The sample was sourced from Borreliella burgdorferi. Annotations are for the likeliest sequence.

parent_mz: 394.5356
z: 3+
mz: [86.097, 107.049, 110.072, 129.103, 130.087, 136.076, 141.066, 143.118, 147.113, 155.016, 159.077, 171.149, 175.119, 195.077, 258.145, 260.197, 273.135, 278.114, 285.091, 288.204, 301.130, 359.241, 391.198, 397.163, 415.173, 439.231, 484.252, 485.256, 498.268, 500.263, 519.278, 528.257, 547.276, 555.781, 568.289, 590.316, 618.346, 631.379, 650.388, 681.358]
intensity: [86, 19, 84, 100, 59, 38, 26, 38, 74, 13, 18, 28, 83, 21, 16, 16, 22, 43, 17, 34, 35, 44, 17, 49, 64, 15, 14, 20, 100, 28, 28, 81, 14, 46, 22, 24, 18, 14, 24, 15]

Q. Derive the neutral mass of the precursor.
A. Mass (neutral) 1180.585 Da, computed as (m/z − 1.00728) × 3.

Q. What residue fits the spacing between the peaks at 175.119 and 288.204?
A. Between the peaks lies a gap of 113.085, matching leucine or isoleucine (L/I), for which the residue mass is 113.084.

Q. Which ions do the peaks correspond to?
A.
y1 175.119
y2 288.204
y3 359.241
Imm-L/I 86.097

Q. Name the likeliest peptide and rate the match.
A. S[Phospho]IGEISRAIR
Reliability: 85%
Also possible: SIGEIS[Phospho]RAIR [5%]
The doubt is over which residue is modified.

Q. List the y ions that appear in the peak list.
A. y1, y2 and y3.

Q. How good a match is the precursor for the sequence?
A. Computed m/z 394.5395, giving -9.8 ppm error.

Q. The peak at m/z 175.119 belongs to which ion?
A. m/z 175.119 is identified as y1, representing the last residue (R), charge 1+.